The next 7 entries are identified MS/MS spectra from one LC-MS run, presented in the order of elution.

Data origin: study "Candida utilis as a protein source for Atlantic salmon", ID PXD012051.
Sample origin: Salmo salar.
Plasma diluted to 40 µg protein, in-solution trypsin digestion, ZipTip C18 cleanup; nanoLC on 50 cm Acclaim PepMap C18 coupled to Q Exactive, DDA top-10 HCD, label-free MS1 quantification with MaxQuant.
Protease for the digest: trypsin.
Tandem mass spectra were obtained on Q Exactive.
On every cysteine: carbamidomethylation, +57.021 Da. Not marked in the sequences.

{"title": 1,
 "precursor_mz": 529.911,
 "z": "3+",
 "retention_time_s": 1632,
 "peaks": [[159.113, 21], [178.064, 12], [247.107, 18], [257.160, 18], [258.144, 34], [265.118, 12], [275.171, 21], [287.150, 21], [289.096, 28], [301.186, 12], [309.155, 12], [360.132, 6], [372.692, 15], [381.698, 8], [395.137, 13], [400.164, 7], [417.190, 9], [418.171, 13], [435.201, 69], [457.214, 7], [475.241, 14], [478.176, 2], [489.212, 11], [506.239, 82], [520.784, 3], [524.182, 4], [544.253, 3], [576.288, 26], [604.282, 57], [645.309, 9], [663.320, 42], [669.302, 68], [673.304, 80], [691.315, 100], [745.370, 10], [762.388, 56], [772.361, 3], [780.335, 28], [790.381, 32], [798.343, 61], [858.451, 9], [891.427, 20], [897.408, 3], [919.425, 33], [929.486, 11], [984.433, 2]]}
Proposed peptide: FRNGESVEYACQK
Match probability: 99%
Organism: Salmo salar; Stretches of unproven order: F1-G4, Q12-K13
Fragment matches: {"275.171": "y2", "435.201": "y3", "506.239": "y4", "669.302": "y5", "798.343": "y6", "897.408": "y7", "475.241": "b4", "604.282": "b5", "691.315": "b6", "790.381": "b7", "919.425": "b8", "257.160": "y2-H2O", "258.144": "y2-NH3", "417.190": "y3-H2O", "418.171": "y3-NH3", "489.212": "y4-NH3", "780.335": "y6-H2O", "287.150": "b2-NH3", "673.304": "b6-H2O", "576.288": "a5", "663.320": "a6", "762.388": "a7", "891.427": "a8", "289.096": "CQ internal", "360.132": "ACQ internal", "395.137": "YAC internal", "457.214": "RNGE internal", "524.182": "EYAC internal"}

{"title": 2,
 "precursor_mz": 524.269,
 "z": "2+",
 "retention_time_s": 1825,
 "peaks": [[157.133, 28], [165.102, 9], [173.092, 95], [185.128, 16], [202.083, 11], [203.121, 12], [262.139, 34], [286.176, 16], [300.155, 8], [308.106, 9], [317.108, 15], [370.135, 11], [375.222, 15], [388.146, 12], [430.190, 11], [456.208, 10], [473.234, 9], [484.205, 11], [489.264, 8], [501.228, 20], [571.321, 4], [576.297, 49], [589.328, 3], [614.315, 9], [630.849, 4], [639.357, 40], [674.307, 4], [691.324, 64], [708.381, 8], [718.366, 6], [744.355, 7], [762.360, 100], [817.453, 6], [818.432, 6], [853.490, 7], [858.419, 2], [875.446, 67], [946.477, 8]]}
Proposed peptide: TALADSNIDK
Match probability: 99%
Organism: Salmo salar; Stretches of unproven order: D9-K10
Fragment matches: {"262.139": "y2", "375.222": "y3", "489.264": "y4", "576.297": "y5", "691.324": "y6", "762.360": "y7", "875.446": "y8", "946.477": "y9", "173.092": "b2", "286.176": "b3", "744.355": "y7-H2O", "858.419": "y8-NH3", "157.133": "AL-CO internal", "185.128": "AL internal", "202.083": "SN internal", "300.155": "LAD internal", "317.108": "DSN internal", "388.146": "ADSN internal", "430.190": "DSNI internal"}

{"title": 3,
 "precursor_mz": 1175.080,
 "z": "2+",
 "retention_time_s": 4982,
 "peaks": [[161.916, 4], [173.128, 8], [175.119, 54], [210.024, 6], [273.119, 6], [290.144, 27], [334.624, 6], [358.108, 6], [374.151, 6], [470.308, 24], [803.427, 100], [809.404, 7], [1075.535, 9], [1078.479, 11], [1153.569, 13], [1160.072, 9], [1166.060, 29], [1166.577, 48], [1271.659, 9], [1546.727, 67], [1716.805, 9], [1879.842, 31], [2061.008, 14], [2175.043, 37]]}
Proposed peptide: SLLRPSQFGGVECDAVLTEDR
Match probability: 90%
Organism: Salmo salar; Stretches of unproven order: S1-R4, P5-E12, C13-D14, A15-V16, L17-E19
Fragment matches: {"175.119": "y1", "290.144": "y2", "803.427": "y7", "1078.479": "y9", "1879.842": "y17", "470.308": "b4", "1271.659": "b12", "1546.727": "b14", "1716.805": "b16", "2175.043": "b20", "273.119": "y2-NH3", "173.128": "a2", "1166.060": "precursor-H2O(2+)", "1166.577": "precursor-NH3(2+)"}

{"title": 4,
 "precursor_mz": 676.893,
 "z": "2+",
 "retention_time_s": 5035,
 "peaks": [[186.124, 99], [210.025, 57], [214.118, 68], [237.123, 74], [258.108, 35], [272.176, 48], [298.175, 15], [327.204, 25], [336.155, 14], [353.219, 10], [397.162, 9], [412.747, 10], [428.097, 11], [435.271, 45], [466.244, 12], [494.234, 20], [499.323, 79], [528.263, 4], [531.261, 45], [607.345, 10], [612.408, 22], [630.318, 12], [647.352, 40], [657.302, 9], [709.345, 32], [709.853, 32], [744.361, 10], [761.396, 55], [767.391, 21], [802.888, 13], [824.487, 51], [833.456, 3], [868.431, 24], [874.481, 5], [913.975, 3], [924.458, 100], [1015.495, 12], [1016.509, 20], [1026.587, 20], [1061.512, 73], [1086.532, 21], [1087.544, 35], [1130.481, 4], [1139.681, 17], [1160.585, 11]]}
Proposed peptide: NVLTTPDIPAIAK
Match probability: 90%
Organism: Salmo salar; Stretches of unproven order: N1-V2, P6-D7, P9-K13
Fragment matches: {"499.323": "y5", "612.408": "y6", "824.487": "y8", "412.747": "y8(2+)", "1026.587": "y10", "214.118": "b2", "327.204": "b3", "186.124": "a2", "353.219": "PAIA internal", "607.345": "PDIPAI internal"}

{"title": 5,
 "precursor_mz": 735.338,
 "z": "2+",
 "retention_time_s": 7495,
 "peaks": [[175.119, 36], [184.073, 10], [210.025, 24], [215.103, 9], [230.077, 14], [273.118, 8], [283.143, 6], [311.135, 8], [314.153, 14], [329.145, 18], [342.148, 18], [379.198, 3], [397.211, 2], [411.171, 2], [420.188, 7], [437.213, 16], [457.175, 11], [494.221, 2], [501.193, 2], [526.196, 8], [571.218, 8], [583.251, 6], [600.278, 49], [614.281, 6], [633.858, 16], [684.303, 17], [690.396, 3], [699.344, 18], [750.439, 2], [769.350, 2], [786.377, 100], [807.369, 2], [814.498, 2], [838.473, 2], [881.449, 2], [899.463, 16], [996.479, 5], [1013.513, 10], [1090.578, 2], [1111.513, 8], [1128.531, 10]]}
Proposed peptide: (pyro)-QMVDNISVYFDR
Match probability: 99%
Organism: Salmo salar; Stretches of unproven order: Q1-V3, F10-D11
Fragment matches: {"175.119": "y1", "437.213": "y3", "600.278": "y4", "699.344": "y5", "786.377": "y6", "899.463": "y7", "1013.513": "y8", "1128.531": "y9", "342.148": "b3", "457.175": "b4", "571.218": "b5", "684.303": "b6", "273.118": "y2-NH3", "420.188": "y3-NH3", "583.251": "y4-NH3", "769.350": "y6-NH3", "881.449": "y7-H2O", "996.479": "y8-NH3", "1111.513": "y9-NH3", "314.153": "a3", "215.103": "VD internal", "230.077": "DN internal", "329.145": "VDN internal"}

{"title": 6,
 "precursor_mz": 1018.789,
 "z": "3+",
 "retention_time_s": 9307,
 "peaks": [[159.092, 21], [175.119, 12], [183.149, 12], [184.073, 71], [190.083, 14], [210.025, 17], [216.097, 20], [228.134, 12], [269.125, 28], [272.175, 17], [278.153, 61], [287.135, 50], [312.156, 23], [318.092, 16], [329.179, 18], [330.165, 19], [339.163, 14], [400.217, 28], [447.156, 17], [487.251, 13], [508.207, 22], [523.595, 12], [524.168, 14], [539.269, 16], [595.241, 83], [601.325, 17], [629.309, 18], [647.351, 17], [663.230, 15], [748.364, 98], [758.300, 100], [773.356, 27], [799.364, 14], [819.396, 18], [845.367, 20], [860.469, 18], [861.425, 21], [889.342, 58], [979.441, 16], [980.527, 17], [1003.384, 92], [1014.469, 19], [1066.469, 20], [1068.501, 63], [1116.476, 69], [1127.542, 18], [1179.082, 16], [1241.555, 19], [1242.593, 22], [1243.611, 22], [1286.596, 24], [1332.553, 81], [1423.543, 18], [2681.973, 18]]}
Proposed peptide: ASQLSSELDTLITDTM(ox)SELNMYSDDMK
Match probability: 90%
Organism: Salmo salar; Stretches of unproven order: A1-Q3, S6-M16, S17-E18, M26-K27
Fragment matches: {"278.153": "y2", "508.207": "y4", "595.241": "y5", "758.300": "y6", "889.342": "y7", "1003.384": "y8", "1116.476": "y9", "1332.553": "y11", "287.135": "b3", "400.217": "b4", "487.251": "b5", "269.125": "b3-H2O", "1014.469": "b10-H2O", "1127.542": "b11-H2O", "216.097": "SQ internal", "228.134": "LN internal", "312.156": "SEL-H2O internal", "318.092": "SDD internal", "329.179": "SQL internal", "330.165": "SEL internal"}

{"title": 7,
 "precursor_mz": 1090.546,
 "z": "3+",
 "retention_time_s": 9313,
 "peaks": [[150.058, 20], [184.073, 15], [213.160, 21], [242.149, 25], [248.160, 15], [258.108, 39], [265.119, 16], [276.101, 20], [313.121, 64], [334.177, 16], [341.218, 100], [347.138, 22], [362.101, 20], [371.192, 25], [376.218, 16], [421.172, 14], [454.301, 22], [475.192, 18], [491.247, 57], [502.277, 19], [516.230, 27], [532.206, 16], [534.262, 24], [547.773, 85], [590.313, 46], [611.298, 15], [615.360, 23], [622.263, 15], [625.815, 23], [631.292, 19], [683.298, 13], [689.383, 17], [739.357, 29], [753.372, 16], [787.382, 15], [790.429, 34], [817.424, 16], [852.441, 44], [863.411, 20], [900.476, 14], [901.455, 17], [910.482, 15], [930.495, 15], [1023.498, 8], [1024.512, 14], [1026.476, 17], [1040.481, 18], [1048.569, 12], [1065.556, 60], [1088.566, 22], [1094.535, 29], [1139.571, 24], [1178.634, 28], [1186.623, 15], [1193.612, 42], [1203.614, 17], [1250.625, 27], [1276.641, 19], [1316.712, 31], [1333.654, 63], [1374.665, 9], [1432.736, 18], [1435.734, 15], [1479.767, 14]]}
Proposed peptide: HGGVIM(ox)GAIGNAVGLMDDLVGGMSALSDLHAFK
Match probability: 90%
Organism: Salmo salar; Stretches of unproven order: H1-M6, G7-A8, G10-N11, L15-L19, G22-M23, S24-A25, S27-D28, H30-K33
Fragment matches: {"502.277": "y4", "615.360": "y5", "817.424": "y7", "930.495": "y8", "1088.566": "y10", "1276.641": "y12", "1333.654": "y13", "1432.736": "y14", "611.298": "b6", "739.357": "b8", "852.441": "b9", "1023.498": "b11", "1094.535": "b12", "547.773": "b12(2+)", "1193.612": "b13", "1250.625": "b14", "625.815": "b14(2+)", "1186.623": "b14-CH4SO", "242.149": "GAI internal", "276.101": "M(ox)GA internal", "341.218": "AVGL internal", "347.138": "GMSA internal", "362.101": "MDD internal"}